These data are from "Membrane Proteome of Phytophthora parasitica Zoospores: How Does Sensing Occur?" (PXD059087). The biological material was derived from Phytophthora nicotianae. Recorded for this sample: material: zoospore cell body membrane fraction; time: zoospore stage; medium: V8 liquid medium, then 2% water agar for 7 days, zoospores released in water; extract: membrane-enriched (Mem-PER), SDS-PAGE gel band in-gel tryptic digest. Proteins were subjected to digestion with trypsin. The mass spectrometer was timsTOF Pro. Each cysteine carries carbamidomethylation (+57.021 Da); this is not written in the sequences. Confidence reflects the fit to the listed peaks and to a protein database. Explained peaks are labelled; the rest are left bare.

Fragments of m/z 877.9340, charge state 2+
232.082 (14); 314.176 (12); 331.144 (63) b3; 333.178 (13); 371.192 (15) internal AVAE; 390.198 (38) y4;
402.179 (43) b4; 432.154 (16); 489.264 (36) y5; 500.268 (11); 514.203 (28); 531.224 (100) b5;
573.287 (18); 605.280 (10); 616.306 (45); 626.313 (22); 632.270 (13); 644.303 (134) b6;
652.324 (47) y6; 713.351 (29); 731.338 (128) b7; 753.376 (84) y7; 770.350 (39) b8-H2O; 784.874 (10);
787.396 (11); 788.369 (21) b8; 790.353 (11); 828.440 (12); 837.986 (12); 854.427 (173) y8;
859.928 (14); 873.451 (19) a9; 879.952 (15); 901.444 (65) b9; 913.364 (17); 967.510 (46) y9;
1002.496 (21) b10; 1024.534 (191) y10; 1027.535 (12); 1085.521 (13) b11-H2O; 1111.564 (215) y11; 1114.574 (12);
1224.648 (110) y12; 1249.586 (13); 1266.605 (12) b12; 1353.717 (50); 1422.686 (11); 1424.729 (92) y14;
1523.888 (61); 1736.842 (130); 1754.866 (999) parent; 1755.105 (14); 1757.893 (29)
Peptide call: CAVAELSGITTYVADGK
Certainty: confident, 99%
PTMs: only the fixed ones; Formula: C75H123N19O27S; Error: -1.3 ppm; Bond coverage: 11 of 16; Observed mass: 1753.853 Da; Residues the ladder does not order: C1-V3, A14-K17